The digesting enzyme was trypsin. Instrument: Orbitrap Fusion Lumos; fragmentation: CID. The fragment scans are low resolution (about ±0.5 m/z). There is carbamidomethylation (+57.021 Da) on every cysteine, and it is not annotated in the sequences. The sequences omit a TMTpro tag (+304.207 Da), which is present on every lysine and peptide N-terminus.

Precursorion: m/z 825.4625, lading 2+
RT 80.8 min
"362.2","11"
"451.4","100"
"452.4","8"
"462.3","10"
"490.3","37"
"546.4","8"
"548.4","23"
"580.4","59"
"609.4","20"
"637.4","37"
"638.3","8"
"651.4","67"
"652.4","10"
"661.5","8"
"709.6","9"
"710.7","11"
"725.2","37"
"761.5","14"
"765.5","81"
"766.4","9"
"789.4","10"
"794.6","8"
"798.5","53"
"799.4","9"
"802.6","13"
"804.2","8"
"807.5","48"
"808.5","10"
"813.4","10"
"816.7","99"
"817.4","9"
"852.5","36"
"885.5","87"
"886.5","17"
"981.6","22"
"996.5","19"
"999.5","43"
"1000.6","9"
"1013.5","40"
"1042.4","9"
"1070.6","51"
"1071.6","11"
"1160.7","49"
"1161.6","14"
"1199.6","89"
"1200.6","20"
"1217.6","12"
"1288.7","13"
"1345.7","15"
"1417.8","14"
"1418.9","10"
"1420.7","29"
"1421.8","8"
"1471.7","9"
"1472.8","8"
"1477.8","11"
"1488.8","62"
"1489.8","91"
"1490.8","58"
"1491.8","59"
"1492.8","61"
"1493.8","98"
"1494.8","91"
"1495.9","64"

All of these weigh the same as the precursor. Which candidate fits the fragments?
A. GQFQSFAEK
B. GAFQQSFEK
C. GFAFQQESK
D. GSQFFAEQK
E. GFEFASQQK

A, i.e. GQFQSFAEK.

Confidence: 99%
Annotated peaks:
- b1, 362.2
- y1, 451.4
- y1+i, 452.4
- a2, 462.3
- b2, 490.3
- y2, 580.4
- a3, 609.4
- b3, 637.4
- b3+i, 638.3
- y3, 651.4
- y3+i, 652.4
- b4, 765.5
- b4+i, 766.4
- y4, 798.5
- y4+i, 799.4
- p-H2O²⁺, 816.7
- b5, 852.5
- y5, 885.5
- y5+i, 886.5
- b6-H2O, 981.6
- y6-NH3, 996.5
- b6, 999.5
- b6+i, 1000.6
- y6, 1013.5
- b7, 1070.6
- b7+i, 1071.6
- y7, 1160.7
- y7+i, 1161.6
- b8, 1199.6
- b8+i, 1200.6
- y8, 1288.7